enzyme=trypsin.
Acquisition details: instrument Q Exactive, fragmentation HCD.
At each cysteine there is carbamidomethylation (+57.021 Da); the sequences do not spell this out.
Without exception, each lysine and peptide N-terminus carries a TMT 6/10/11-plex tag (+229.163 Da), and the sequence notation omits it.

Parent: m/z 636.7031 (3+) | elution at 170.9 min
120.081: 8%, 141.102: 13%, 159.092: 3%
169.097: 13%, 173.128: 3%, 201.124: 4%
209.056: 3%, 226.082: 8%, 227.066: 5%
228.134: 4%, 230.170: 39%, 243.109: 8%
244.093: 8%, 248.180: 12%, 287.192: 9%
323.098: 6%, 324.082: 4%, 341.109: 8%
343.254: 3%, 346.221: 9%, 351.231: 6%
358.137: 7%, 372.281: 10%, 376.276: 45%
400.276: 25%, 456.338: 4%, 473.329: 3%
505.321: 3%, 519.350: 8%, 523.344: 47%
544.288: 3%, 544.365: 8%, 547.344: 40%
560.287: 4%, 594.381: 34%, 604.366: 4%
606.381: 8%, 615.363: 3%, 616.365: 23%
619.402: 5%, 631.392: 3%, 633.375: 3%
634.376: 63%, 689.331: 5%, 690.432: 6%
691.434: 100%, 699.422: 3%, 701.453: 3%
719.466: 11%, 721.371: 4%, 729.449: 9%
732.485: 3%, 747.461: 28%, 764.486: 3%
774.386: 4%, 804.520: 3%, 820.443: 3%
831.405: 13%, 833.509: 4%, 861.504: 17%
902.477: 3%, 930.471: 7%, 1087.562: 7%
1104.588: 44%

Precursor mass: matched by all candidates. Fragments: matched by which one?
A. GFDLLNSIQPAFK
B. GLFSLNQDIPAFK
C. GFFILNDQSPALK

GLFSLNQDIPAFK, listed as B.

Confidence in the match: very strong
Explained peaks: 120.08: imm F, 141.10: internal-PA-CO, 169.10: internal-PA, 173.13: internal-SL-CO, 201.12: internal-SL, 228.13: internal-LN, 230.17: cleaved tag, 243.11: internal-NQ, 244.09: internal-QD, 287.19: b1, 346.22: y4 2+, 358.14: internal-NQD, 372.28: a2, 376.28: y1, 400.28: b2, 519.35: a3, 523.34: y2, 547.34: b3, 594.38: y3, 606.38: a4, 616.37: b4-H2O, 634.38: b4, 691.43: y4, 719.47: a5, 729.45: b5-H2O, 747.46: b5, 804.52: y5, 833.51: a6, 861.50: b6, 1087.56: b8-NH3, 1104.59: b8